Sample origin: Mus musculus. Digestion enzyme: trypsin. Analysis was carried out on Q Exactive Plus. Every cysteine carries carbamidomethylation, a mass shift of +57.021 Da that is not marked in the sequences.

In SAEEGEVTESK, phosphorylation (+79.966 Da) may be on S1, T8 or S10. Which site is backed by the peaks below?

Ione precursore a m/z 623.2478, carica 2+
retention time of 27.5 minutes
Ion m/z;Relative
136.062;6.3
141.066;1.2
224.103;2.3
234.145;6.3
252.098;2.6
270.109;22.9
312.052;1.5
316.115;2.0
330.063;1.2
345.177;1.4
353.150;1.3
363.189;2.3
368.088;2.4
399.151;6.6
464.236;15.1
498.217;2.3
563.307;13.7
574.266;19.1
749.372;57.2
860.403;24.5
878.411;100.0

The modification is located at S1, i.e. S(+79.97)AEEGEVTESK. The ions y4 at 464.236, y7 at 749.372 and y8 at 878.411 fit S1 and not T8. The observation of y4 at 464.236, y7 at 749.372 and y8 at 878.411 is consistent with S1 and inconsistent with S10.

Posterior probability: 0.99
Assigned peaks: 141.07 [b2-H3PO4], 234.15 [y2], 270.11 [b3-H3PO4], 316.12 [internal EEG], 345.18 [y3-H2O], 363.19 [y3], 368.09 [b3], 399.15 [b4-H3PO4], 464.24 [y4], 563.31 [y5], 574.27 [precursor-H3PO4 2+], 749.37 [y7], 860.40 [y8-H2O], 878.41 [y8]